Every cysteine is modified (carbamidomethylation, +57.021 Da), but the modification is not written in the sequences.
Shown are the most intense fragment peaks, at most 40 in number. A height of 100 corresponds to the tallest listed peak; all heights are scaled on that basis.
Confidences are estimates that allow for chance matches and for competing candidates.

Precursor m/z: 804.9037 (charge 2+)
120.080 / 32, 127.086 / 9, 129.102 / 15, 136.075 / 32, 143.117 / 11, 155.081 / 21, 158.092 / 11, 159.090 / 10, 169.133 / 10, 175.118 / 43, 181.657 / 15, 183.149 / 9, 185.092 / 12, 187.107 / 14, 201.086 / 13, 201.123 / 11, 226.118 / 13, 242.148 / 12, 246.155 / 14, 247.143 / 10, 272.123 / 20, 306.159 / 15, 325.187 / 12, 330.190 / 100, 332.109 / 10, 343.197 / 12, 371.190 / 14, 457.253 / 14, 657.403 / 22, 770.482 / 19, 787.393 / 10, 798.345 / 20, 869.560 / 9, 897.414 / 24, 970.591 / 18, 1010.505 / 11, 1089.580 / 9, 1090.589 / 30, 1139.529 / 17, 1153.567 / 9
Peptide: GVDVVEIVGGDAHDAR
ID confidence: 0.99
PTMs: none
Molecular formula: C67H109N21O25
Theoretical neutral mass: 1607.7903 Da
Intensity explained: 28%
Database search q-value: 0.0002
Source protein: Diacylglycerol kinase (dagK, P9WP29)
Protein positions: 42-57
Measured neutral mass: 1607.793 Da
Assignments:
175.118 → y1
897.414 → y9
272.123 → b3
798.345 → y8
1139.529 → y11
129.102 → a2
246.155 → y2
371.190 → b4
343.197 → a4
1010.505 → y10
158.092 → y1-NH3

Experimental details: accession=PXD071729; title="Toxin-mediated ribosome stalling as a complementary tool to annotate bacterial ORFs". Sample: Mycobacterium tuberculosis H37Rv. enzyme=trypsin. MS/MS acquired on Orbitrap Eclipse.